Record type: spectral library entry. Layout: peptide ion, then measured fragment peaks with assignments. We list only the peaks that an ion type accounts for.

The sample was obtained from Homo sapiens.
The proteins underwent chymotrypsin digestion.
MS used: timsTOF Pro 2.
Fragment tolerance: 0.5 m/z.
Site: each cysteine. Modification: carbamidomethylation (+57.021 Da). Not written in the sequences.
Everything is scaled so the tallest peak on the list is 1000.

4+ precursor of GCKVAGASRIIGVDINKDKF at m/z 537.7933
692.88[1000] = b14²⁺
651.37[756] = y5
852.48[579] = y16²⁺
644.73[574] = y18³⁺
644.39[515] = b7
569.01[512] = y16³⁺
585.85[390] = b12²⁺
500.80[358] = b10²⁺
652.37[341] = y5+i
602.03[330] = y17³⁺
440.26[313] = y7²⁺
533.57[266] = p-H2O⁴⁺
634.34[266] = y5-NH3
409.24[196] = y3
879.46[191] = y7
294.21[168] = y2
816.97[168] = y15²⁺
445.25[167] = b4
869.48[152] = b9-H2O
427.24[138] = b4-H2O
516.29[137] = b5
Posterior probability: 99%

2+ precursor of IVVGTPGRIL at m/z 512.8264
812.51[1000] = y8
713.45[624] = y7
555.39[363] = y5
813.51[351] = y8+i
714.45[237] = y7+i
556.39[116] = y5+i
656.43[113] = y6
794.50[86] = y8-H2O
911.57[59] = y9
695.44[46] = y7-H2O
657.43[41] = y6+i
213.19[37] = b2
538.36[31] = y5-NH3
Posterior probability: 99%